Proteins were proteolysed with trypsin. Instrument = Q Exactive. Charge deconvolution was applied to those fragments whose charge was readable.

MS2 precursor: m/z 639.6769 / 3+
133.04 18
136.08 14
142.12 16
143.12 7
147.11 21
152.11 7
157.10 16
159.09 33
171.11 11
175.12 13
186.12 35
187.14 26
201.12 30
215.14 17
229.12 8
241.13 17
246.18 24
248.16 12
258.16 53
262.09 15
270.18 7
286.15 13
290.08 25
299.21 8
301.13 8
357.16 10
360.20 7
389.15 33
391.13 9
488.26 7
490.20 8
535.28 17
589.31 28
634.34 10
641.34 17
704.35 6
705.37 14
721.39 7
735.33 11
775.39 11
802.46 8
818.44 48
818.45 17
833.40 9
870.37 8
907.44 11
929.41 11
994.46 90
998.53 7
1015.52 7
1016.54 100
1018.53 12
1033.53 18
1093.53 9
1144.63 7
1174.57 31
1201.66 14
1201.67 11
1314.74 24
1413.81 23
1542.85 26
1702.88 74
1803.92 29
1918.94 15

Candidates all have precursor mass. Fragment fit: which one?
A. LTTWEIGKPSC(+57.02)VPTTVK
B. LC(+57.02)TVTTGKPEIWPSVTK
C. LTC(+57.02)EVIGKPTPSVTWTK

The answer is C.

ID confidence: almost certain
Peak annotations: 133.04 = Imm-C(cam) | 147.11 = y1 | 159.09 = Imm-W | 187.14 = a2 | 215.14 = b2 | 248.16 = y2 | 270.18 = int VIG | 299.21 = int IGK | 357.16 = b3-H2O | 389.15 = int C(+57.02)EV | 391.13 = int TC(+57.02)E | 490.20 = int TC(+57.02)EV | 535.28 = y4 | 704.35 = y6-NH3 | 721.39 = y6 | 818.44 = y7 | 998.53 = b9 | 1016.54 = y9 | 1144.63 = y10 | 1201.66 = y11 | 1314.74 = y12 | 1413.81 = y13 | 1542.85 = y14 | 1702.88 = y15 | 1803.92 = y16